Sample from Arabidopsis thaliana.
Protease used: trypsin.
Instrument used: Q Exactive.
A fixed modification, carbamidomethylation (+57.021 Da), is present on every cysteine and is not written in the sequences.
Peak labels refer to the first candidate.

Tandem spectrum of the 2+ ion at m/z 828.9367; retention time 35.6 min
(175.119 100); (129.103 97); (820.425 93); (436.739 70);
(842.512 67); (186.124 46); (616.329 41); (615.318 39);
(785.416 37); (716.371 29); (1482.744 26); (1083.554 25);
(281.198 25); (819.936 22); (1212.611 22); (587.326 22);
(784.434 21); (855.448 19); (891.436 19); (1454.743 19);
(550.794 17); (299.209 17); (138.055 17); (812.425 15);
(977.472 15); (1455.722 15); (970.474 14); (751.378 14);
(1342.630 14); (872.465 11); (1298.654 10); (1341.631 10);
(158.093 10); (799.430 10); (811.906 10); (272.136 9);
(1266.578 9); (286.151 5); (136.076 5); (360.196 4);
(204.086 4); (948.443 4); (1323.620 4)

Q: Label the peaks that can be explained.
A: y1+ (175.119); y3+ (360.196); y5+ (587.326); y6+ (716.371); y7+ (872.465); y7++ (436.739); y9++ (550.794); y10++ (615.318); b2+ (186.124); b3+ (299.209); b7+ (785.416); b13+ (1482.744); y1-NH3+ (158.093); y2-NH3+ (272.136); y7-NH3+ (855.448); y8-NH3+ (970.474); y9-NH3+ (1083.554); y10-NH3+ (1212.611); y11-NH3+ (1341.631); y12-NH3+ (1454.743); b3-H2O+ (281.198); parent-H2O++ (819.936); parent-NH3++ (820.425); internal-RE (286.151); y11-NH3+ isotope (1342.630)

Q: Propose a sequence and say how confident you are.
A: GKLEELDRENLANR
Estimated confidence: very high, 99%
Other possibilities: n/a

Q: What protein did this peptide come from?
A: Syntaxin-132 (SYP132, Q8VZU2), residues 97 to 110; number of other genes with the same peptide: 1.

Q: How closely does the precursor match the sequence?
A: The m/z should be 828.9368 in theory, so the error is -0.2 ppm.